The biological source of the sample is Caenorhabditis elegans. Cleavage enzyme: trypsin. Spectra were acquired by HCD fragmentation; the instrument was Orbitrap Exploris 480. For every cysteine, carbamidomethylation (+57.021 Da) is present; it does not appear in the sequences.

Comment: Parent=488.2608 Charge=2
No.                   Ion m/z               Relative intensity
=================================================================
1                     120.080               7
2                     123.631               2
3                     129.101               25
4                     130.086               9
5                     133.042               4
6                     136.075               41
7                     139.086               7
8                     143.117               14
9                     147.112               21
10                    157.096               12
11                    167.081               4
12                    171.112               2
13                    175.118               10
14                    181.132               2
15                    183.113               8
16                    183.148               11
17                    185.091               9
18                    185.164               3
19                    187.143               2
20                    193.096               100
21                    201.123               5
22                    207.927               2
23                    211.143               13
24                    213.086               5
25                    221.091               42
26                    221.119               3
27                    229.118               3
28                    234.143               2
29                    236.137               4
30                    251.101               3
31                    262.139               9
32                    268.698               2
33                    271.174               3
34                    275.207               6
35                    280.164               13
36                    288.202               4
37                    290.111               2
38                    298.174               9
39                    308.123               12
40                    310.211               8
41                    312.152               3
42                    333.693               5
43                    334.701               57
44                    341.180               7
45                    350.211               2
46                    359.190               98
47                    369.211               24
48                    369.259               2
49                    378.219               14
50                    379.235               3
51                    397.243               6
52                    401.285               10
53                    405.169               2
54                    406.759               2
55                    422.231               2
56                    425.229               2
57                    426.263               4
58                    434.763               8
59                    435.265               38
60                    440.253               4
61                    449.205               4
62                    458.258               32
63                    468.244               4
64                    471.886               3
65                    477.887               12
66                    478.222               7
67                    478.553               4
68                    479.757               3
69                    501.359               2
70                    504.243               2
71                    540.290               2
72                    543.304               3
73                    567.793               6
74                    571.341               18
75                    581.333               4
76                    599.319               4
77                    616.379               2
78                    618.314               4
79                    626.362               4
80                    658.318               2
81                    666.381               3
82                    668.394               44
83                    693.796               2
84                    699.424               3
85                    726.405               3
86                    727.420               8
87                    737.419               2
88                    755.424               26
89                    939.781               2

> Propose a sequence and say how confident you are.
GYSPIVPDK (99%)

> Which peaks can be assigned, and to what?
- y1-H2O, 129.101
- y1-NH3, 130.086
- imm(Y), 136.075
- y1, 147.112
- int(SP-CO), 157.096
- int(SP-H2O), 167.081
- int(PI-CO), 183.148
- int(SP), 185.091
- a2, 193.096
- int(PI), 211.143
- int(PD), 213.086
- b2, 221.091
- y4-NH3++, 221.119
- int(YS), 251.101
- y2, 262.139
- int(SPI-H2O), 280.164
- b3-H2O, 290.111
- int(SPI), 298.174
- b3, 308.123
- int(PIV), 310.211
- int(VPD), 312.152
- y6++, 334.701
- y3-H2O, 341.180
- y3, 359.190
- y7-H2O++, 369.211
- y7++, 378.219
- int(SPIV), 397.243
- y4-H2O, 440.253
- y4, 458.258
- y5, 571.341
- b6-H2O, 599.319
- y6, 668.394
- y7-H2O, 737.419
- y7, 755.424

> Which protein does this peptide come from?
Dicer-related helicase (drh-1, G5EDI8), residues 512 to 520.

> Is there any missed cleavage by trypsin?
Zero.